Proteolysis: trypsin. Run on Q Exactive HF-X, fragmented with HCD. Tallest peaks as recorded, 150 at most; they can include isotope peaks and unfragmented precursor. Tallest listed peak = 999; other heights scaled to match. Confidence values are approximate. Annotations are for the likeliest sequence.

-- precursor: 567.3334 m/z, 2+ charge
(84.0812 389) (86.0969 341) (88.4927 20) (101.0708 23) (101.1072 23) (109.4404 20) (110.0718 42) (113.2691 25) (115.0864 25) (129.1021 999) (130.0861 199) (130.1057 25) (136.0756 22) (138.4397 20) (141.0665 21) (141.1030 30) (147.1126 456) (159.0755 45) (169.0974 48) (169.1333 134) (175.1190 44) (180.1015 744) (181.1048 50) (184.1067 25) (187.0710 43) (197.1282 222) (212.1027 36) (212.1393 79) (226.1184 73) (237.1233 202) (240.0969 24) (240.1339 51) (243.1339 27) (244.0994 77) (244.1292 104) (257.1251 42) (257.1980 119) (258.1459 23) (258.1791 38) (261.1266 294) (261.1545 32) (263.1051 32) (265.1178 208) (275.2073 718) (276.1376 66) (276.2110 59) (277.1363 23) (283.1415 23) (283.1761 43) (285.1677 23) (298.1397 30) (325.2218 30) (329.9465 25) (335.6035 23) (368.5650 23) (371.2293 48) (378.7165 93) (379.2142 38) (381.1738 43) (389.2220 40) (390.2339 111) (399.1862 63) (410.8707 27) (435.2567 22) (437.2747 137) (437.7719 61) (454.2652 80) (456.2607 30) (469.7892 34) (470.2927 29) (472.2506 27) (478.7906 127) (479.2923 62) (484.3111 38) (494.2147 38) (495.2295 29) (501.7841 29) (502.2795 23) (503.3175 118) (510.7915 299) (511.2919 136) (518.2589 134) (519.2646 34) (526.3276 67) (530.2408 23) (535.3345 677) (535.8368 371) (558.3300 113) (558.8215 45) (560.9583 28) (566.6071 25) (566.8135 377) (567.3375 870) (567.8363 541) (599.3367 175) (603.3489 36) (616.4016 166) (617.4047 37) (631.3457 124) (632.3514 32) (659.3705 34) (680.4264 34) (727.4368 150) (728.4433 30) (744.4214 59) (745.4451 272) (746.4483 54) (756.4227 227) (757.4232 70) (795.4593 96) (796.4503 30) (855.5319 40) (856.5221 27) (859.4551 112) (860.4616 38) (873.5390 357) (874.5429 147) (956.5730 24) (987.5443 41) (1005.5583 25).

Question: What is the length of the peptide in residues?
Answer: It has 9 residues.

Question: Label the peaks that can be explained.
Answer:
- 147.1126: y1 +K
- 275.2073: y2 +K
- 390.2339: y3 +D
- 503.3175: y4 +L
- 616.4016: y5 +I
- 745.4451: y6 +E
- 873.5390: y7 +K
- 437.2747: y7^2
- 510.7915: y8^2 +M(+15.99)
- 261.1266: b2 +LM(+15.99)
- 389.2220: b3 +K
- 518.2589: b4 +E
- 631.3457: b5 +I
- 859.4551: b7 +LD
- 987.5443: b8 +K
- 129.1021: y1-H2O
- 130.0861: y1-NH3
- 257.1980: y2-H2O
- 258.1791: y2-NH3
- 727.4368: y6-H2O
- 855.5319: y7-H2O
- 856.5221: y7-NH3
- 956.5730: y8-CH4SO
- 478.7906: y8-CH4SO^2
- 501.7841: y8-H2O^2
- 502.2795: y8-NH3^2
- 197.1282: b2-CH4SO
- 325.2218: b3-CH4SO
- 454.2652: b4-CH4SO
- 795.4593: b7-CH4SO
- 603.3489: a5
- 535.3345: p-CH4SO^2
- 558.3300: p-H2O^2
- 558.8215: p-NH3^2
- 240.1339: int(KE-H2O)
- 243.1339: int(EI)
- 244.1292: int(DK)
- 258.1459: int(KE)
- 276.1376: int(M(+15.99)K)
- 371.2293: int(KEI)
- 470.2927: int(ILDK)
- 484.3111: int(KEIL)
- 84.0812: immonium K-NH3
- 86.0969: immonium L/I
- 101.1072: immonium K
- 130.1057: y1-H2O isotope
- 276.2110: y2 isotope
- 437.7719: y7^2 isotope
- 479.2923: y8-CH4SO^2 isotope
- 511.2919: y8^2 isotope
- 519.2646: b4 isotope
- 535.8368: p-CH4SO^2 isotope
- 617.4047: y5 isotope
- 632.3514: b5 isotope
- 728.4433: y6-H2O isotope
- 746.4483: y6 isotope
- 860.4616: b7 isotope
- 874.5429: y7 isotope

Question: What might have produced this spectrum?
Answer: LM(+15.99)KEILDKK
Chance of being right: 99%

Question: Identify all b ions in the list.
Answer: b2, b3, b4, b5, b7 and b8.

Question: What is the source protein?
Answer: Heat shock protein HSP 90-beta (Hsp90ab1, P11499), residues 566 to 574.

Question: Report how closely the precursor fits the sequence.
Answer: Error in ppm: -0.3 (calculated m/z 567.3336).